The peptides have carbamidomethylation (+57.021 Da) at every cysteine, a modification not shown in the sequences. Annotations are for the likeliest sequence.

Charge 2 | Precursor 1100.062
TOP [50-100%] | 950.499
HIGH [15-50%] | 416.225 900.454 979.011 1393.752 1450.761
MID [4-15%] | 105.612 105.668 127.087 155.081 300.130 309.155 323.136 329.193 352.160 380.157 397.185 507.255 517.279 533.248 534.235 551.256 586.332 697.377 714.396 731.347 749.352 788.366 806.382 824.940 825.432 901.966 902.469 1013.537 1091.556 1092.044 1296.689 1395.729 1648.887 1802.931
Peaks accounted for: y3 +GPR at 329.19 | y4 +S at 416.23 | y6 +GI at 586.33 | y7 +Q at 714.40 | y9 +GE at 900.45 | y10 +I at 1013.54 | y13 +P[Oxidation]GL at 1296.69 | y14 +P at 1393.75 | y14 2+ at 697.38 | y15 +G at 1450.76 | y17 +PT at 1648.89 | y17 2+ at 824.94 | y19 +PG at 1802.93 | y19 2+ at 901.97 | y20 2+ +P at 950.50 | y21 2+ +G at 979.01 | b4 at 300.13 | b5 +P at 397.19 | b7 +PG at 551.26 | b9 +PT at 749.35 | b10 +G at 806.38 | y8-H2O at 825.43 | b5-NH3 at 380.16 | b7-H2O at 533.25 | b7-NH3 at 534.24 | b9-H2O at 731.35 | b10-H2O at 788.37 | precursor-NH3 2+ at 1091.56 | internal GP-CO at 127.09 | internal GP at 155.08 | internal GPPG at 309.16 | internal PPGPTG at 507.26 | y19 2+ isotope at 902.47
What it could be:
  GGQGPPGPTGPP[Oxidation]GLIGEQGISGPR [70%]
  another sequence or form [30%]
Precursor neutral mass: 2198.109 Da

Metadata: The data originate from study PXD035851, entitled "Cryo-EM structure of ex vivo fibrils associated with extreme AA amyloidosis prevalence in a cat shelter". The biological material was derived from Felis catus. Recorded for this sample: strain: domestic short hair; material: kidney; health: AA amyloidosis with renal failure; setting: animal shelter. Proteolytic enzyme: trypsin. Instrument: Q Exactive; fragmentation: HCD.